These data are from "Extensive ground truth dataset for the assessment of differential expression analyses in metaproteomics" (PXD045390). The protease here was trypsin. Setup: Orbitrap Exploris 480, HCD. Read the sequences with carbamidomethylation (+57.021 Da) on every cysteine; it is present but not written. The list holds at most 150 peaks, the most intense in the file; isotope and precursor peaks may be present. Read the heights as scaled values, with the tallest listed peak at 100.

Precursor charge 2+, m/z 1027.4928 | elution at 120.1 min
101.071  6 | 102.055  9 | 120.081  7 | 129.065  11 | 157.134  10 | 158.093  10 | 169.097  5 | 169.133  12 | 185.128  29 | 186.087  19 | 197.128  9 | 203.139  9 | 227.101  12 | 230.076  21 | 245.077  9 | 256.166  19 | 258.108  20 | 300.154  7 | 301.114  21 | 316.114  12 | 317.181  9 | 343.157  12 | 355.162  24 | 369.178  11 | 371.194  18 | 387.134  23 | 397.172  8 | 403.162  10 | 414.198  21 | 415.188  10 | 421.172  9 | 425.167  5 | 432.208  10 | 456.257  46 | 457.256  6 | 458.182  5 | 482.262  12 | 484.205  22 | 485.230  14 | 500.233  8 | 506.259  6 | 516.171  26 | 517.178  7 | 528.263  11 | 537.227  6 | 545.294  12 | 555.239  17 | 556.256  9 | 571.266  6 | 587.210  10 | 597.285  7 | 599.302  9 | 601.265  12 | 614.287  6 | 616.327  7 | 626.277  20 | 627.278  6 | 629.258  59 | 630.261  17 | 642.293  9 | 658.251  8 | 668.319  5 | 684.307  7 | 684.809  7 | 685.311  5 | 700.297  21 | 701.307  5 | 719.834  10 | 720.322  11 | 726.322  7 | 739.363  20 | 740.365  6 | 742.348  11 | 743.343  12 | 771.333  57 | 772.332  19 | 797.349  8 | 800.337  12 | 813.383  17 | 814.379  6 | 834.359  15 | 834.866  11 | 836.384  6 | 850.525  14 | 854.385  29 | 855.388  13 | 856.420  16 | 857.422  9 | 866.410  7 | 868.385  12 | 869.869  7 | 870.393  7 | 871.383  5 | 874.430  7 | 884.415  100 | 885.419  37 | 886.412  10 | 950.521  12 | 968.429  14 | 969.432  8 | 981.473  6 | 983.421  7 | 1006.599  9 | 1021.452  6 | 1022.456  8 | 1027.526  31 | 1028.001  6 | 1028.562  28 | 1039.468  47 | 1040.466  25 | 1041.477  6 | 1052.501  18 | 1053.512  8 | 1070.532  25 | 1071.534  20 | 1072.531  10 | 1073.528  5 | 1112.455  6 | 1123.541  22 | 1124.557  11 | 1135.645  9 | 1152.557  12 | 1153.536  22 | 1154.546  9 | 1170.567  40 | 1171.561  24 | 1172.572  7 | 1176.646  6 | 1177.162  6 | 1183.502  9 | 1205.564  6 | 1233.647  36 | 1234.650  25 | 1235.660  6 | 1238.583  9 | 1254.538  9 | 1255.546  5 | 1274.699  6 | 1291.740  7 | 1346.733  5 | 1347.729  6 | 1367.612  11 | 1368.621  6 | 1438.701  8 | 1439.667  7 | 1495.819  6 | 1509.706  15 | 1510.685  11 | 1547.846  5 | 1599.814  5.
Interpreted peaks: y2 at 203.139, y3 at 317.181, y4 at 432.208, y5 at 545.294, y6 at 616.327, y12 at 1170.567, b2 at 185.128, b3 at 256.166, b5 at 482.262, b6 at 642.293, b7 at 771.333, b8 at 884.415, b9 at 981.473, b10 at 1052.501, b11 at 1123.541, b12 at 1238.583, b13 at 1367.612, b15 at 1509.706, y3-NH3 at 300.154, y4-H2O at 414.198, y4-NH3 at 415.188, y5-NH3 at 528.263, y6-NH3 at 599.302, y12-H2O at 1152.557, y12-NH3 at 1153.536, b8-H2O at 866.410, a2 at 157.134, a7 at 743.343, a8 at 856.420, internal-AAD at 258.108, internal-DNA at 301.114, internal-ADE at 316.114, internal-PAAD at 355.162, internal-AAPE at 369.178, internal-AALD at 371.194, internal-PEC at 387.134, internal-CEL at 403.162, internal-PAADE at 484.205, internal-PECE at 516.171, internal-PAADEA at 555.239, internal-PECEL at 629.258, imm E at 102.055, internal-PECE isotope at 517.178, internal-PECEL isotope at 630.261, b7 isotope at 772.332, a8 isotope at 857.422, b8 isotope at 885.419, b10 isotope at 1053.512, y12-NH3 isotope at 1154.546, y12 isotope at 1171.561, y12 2nd isotope at 1172.572, b13 isotope at 1368.621
Candidate peptides: {"IAAPECELPAADEAALDNAL": "99%"}
Error: +1.8 ppm | Share of listed intensity explained: 46% | Backbone bonds with an ion: 16 of 19 | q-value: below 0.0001 | From protein: HTH hxlR-type domain-containing protein (pRL110510, Q1M5M6) | Location: 139-158 | Observed mass: 2052.971 Da